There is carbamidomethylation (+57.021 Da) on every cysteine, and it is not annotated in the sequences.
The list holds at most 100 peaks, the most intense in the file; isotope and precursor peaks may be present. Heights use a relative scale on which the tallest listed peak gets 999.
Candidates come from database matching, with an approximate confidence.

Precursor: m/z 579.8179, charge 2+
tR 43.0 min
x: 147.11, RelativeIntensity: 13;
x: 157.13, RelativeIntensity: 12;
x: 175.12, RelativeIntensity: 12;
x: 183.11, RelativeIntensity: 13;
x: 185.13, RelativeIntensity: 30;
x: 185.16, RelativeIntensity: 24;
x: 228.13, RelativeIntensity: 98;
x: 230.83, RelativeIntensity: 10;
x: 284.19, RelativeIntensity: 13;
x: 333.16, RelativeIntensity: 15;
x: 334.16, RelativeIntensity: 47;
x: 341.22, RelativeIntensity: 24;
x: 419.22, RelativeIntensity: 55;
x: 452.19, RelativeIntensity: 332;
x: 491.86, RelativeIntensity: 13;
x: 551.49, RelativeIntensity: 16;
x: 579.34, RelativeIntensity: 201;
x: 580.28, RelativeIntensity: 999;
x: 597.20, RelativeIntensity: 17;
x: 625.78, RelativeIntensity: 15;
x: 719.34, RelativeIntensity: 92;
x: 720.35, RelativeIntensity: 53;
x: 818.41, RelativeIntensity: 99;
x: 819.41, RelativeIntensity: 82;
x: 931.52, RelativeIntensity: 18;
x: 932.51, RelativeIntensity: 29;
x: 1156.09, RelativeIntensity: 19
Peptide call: GAVIVYHNGTK 99%
Modifications: none | Formula: C52H83N15O15 | Calculated mass: 1157.6193 Da | Error: +1.7 ppm | Bonds covered: 5 of 10 | Protein's organism: Bdellovibrio bacteriovorus | Precursor neutral mass: 1157.621 Da
Peak labels: 147.11 [y1], 228.13 [b3], 284.19 [int. AVI], 341.22 [b4], 419.22 [y4], 719.34 [y6], 720.35 [y6 iso1], 818.41 [y7], 819.41 [y7 iso1], 931.52 [y8]

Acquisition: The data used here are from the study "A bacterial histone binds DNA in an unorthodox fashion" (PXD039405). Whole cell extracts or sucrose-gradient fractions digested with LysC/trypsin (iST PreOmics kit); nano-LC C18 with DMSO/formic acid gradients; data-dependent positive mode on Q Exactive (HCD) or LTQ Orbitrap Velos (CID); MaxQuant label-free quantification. Sample details: organism: Bdellovibrio bacteriovorus; material: cells; extract: whole cell extract; method: Q Exactive, HCD, 120 min gradient. enzyme=trypsin. The fragments were produced by HCD.